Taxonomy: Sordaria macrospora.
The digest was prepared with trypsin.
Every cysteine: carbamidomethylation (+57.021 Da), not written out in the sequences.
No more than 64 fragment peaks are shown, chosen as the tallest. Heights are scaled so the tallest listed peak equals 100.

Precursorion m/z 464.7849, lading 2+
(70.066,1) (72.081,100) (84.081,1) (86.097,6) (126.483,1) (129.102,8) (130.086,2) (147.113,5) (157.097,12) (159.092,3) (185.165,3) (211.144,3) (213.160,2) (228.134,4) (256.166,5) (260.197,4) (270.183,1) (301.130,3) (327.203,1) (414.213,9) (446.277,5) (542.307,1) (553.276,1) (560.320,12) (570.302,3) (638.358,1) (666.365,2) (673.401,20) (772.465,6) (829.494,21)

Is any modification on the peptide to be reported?
No, none to report.

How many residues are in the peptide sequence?
Peptide length = 8 residues.

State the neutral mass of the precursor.
Subtract 1.00728 from the m/z and multiply the result by 2: 927.555 Da.

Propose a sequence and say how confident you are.
VGVLNWLK - firm, 99%

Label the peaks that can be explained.
72.081	imm. V
84.081	imm. K-NH3
86.097	imm. L/I
129.102	a2
130.086	y1-NH3
147.113	y1
157.097	b2
159.092	imm. W
185.165	int(VL-CO)
213.160	int(VL)
228.134	int(LN)
256.166	b3
260.197	y2
270.183	int(GVL)
301.130	int(NW)
327.203	int(VLN)
414.213	int(LNW)
446.277	y3
542.307	y4-H2O
560.320	y4
673.401	y5
772.465	y6
829.494	y7

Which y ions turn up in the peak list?
y1, y2, y3, y4, y5, y6 and y7.